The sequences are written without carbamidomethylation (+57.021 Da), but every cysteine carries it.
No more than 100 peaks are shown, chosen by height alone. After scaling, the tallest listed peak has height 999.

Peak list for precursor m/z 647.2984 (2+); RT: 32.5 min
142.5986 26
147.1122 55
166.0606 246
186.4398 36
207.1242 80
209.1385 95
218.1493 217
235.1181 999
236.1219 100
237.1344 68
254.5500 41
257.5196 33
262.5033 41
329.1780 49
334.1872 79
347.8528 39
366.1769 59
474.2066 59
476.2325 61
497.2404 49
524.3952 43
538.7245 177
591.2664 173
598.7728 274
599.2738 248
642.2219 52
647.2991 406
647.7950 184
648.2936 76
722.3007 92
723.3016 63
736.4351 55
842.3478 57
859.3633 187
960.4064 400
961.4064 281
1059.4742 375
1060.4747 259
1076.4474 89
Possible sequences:
#1 PHVTHMDEEAK - 0.99
Chemical formula: C54H84N16O19S
Calculated monoisotopic mass: 1292.5819 Da
Precursor error: +0.2 ppm
Share of listed intensity explained: 87%
Bond coverage: 10 of 10
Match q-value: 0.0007
Species: Bdellovibrio bacteriovorus
Precursor neutral mass: 1292.582 Da
Fragment annotation: y1+ = 147.11; y2+ = 218.15; y4+ = 476.23; y5+ = 591.27; y6+ = 722.30; y7+ = 859.36; y8+ = 960.41; y9+ = 1059.47; y10++ = 598.77; b2+ = 235.12; b3+ = 334.19; b8++ = 474.21; b9+ = 1076.45; b9++ = 538.72; y3-H2O+ = 329.18; a2+ = 207.12; parent++ = 647.30; int HV-CO = 209.14; int HV = 237.13; b2+ isotope = 236.12; y10++ isotope = 599.27; parent++ isotope = 647.80; parent++ 2nd isotope = 648.29; y6+ isotope = 723.30; y8+ isotope = 961.41; y9+ isotope = 1060.47

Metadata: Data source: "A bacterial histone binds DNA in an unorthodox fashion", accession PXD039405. Recorded for this sample: organism: Bdellovibrio bacteriovorus; material: cells; extract: whole cell extract; method: Q Exactive, HCD, 120 min gradient. Cleavage enzyme: trypsin. The peptide ions were fragmented by HCD.